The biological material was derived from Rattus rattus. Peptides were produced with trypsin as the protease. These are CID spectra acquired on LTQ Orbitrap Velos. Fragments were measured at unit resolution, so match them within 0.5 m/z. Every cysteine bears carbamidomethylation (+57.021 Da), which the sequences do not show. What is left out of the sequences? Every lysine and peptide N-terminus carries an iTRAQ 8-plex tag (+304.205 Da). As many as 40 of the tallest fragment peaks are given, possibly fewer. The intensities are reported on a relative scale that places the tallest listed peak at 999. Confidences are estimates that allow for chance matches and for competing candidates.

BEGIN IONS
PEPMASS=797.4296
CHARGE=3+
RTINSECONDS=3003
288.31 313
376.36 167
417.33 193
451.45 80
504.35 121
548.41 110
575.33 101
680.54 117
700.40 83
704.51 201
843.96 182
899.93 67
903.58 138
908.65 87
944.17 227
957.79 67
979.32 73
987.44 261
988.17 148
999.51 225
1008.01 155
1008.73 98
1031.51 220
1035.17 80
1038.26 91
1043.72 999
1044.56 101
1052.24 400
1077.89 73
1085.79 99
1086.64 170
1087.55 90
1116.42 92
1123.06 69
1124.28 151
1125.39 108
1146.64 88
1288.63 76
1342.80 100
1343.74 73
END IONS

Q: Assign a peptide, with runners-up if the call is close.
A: AQAEAQQPVFNTLRDELR [almost certain]

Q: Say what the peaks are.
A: 288.31 y2, 417.33 y3, 680.54 y11++, 843.96 y14++, 908.65 y15++, 944.17 y16++, 1008.01 y17++, 376.36 b1, 504.35 b2, 575.33 b3, 704.51 b4, 903.58 b6, 1031.51 b7, 987.44 b15++, 1052.24 b16++, 1146.64 y9-NH3, 1342.80 y11-NH3, 1343.74 y11-NH3 13C

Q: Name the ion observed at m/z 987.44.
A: At m/z 987.44 the ion is b15++, which denotes the first 15 residues (AQAEAQQPVFNTLRD), charge 2+.

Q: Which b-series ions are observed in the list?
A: b1, b2, b3, b4, b6, b7, b15 and b16.

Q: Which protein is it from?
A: Plectin (Plec, P30427, Rattus norvegicus), residues 1277 to 1294 (shared; other genes: 1).

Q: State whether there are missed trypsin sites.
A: Missed sites: 1, after R14.